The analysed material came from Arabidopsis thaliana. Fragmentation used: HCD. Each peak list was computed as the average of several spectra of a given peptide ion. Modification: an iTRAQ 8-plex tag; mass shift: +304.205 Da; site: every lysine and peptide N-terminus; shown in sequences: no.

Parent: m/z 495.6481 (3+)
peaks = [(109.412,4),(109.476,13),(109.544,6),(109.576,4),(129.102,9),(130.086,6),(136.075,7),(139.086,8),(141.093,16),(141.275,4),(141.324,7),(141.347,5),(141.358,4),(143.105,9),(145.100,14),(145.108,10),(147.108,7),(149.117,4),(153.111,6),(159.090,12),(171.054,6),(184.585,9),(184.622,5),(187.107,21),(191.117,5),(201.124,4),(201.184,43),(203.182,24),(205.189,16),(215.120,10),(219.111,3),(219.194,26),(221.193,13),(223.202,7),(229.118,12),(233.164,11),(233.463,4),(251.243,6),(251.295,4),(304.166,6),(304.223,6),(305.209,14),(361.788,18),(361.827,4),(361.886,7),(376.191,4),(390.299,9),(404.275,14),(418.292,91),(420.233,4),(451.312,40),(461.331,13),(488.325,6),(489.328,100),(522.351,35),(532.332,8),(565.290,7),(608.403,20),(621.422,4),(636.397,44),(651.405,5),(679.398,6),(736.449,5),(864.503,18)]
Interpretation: LAFIDVAK, very strong
Formula: C56[13C]14H117N15[15N]2O17 | Bond coverage: 7 of 7 | Protein match: Fe-S cluster assembly factor HCF101, chloroplastic (HCF101, Q6STH5) | Location: 320-327 | Order not shown by the fragments: none
Assigned peaks:
m/z 451.312: y1
m/z 522.351: y2
m/z 621.422: y3
m/z 736.449: y4
m/z 418.292: b1
m/z 489.328: b2
m/z 636.397: b3
m/z 864.503: b5
m/z 390.299: a1
m/z 461.331: a2
m/z 608.403: a3
m/z 191.117: int AF-CO
m/z 201.124: int ID-CO
m/z 219.111: int AF
m/z 229.118: int ID
m/z 305.209: intact tag